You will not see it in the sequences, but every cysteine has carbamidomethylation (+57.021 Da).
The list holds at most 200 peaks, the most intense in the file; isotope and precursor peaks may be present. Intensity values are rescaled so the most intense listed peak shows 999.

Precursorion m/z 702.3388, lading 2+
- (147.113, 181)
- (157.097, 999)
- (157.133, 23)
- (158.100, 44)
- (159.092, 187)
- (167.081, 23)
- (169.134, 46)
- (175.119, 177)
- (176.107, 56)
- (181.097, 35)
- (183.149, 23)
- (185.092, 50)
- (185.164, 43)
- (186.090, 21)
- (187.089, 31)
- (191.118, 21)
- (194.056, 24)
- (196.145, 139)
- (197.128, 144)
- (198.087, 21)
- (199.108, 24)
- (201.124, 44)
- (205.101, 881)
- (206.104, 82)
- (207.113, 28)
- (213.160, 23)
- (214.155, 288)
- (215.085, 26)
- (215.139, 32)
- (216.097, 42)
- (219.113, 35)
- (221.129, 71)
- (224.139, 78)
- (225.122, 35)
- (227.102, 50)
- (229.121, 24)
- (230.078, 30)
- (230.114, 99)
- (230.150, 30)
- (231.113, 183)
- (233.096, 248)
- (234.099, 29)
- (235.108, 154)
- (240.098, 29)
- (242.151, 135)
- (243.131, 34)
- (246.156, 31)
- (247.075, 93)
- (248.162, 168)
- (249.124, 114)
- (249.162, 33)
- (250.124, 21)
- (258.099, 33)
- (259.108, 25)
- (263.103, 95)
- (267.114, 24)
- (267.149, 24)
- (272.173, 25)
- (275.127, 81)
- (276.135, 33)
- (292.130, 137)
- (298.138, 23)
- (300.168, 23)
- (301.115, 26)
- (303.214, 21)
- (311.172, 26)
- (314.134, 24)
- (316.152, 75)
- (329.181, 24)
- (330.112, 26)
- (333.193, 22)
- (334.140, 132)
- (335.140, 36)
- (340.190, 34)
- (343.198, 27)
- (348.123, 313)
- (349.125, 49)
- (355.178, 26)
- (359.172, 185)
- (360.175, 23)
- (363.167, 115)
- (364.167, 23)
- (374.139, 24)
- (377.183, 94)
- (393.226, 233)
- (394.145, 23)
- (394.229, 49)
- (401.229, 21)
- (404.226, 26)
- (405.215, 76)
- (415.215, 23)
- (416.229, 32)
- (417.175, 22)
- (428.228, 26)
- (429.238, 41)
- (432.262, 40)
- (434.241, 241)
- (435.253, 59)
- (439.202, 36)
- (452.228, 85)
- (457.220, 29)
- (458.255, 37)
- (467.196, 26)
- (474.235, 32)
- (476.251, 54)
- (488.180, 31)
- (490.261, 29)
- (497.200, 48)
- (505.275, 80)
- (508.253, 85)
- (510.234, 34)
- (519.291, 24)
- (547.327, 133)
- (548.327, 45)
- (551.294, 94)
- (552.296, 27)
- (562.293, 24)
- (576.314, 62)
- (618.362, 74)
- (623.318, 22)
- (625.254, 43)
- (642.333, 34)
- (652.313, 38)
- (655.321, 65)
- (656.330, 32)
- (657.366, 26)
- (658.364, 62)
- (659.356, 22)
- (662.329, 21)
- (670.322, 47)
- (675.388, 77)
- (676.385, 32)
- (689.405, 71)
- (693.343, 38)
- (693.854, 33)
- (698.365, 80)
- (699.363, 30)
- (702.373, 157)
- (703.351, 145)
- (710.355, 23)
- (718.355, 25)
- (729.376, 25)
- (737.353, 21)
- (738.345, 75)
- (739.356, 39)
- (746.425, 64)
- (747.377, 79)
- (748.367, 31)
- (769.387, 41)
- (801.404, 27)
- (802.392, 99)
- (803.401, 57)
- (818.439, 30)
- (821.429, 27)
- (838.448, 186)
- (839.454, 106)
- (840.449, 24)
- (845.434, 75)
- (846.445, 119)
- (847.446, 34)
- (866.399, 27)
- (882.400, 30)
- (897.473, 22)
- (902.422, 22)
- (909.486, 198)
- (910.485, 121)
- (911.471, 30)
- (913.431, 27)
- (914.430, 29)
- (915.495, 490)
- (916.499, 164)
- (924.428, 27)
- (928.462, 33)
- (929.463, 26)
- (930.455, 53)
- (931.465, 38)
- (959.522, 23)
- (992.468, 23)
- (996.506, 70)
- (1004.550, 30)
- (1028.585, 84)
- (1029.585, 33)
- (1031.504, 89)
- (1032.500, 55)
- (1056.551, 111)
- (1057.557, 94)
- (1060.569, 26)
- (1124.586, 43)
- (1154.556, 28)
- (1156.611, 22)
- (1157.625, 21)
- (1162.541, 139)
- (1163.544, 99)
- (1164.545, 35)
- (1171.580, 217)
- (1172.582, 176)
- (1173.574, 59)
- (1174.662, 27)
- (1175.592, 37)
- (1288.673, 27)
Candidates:
#1 TMDFAYQLWTK, probability 99%
PTMs: none | Calculated monoisotopic mass: 1402.6591 Da | Error: +2.8 ppm | Backbone bonds with an ion: 9 of 10 | Neutral mass: 1402.663 Da | Peptide ends: one end was not made by the enzyme | Order not shown by the fragments: T1-M2
Identified fragments: a2 = 205.101, b3 = 348.123, b2 = 233.096, y3 = 434.241, y9 = 1171.580, y7 = 909.486, imm. W = 159.092, y6 = 838.448, y1 = 147.113, y9 13C = 1172.582, y2 = 248.162, y4 = 547.327, int(DFA) = 334.140, y7 13C = 910.485, int(AYQ) = 363.167, y8 = 1056.551, y6 13C = 839.454, y8 13C = 1057.557, a2 13C = 206.104, y5 = 675.388, int(YQL) = 405.215, y5-NH3 = 658.364, int(AYQL) = 476.251, b3 13C = 349.125, int(DFAY) = 497.200, y4 13C = 548.327, int(DFA) 13C = 335.140, int(FAYQ) = 510.234, y3-H2O = 416.229, y5 13C = 676.385, y2-H2O = 230.150, b2 13C = 234.099, y9-NH3 = 1154.556, b3-H2O = 330.112, int(QLW) = 428.228, b2-H2O = 215.085, int(AYQ) 13C = 364.167, int(MDF) = 394.145

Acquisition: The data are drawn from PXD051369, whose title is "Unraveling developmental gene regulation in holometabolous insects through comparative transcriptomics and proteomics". Source organism: Bombyx mori. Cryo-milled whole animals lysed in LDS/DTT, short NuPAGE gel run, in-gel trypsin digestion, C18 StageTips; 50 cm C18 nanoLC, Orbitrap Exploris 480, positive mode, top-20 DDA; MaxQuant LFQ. Recorded for this sample: material: whole animal; time: egg, freshly laid (white); stage: egg. Protease used: trypsin. Setup: Orbitrap Exploris 480, HCD.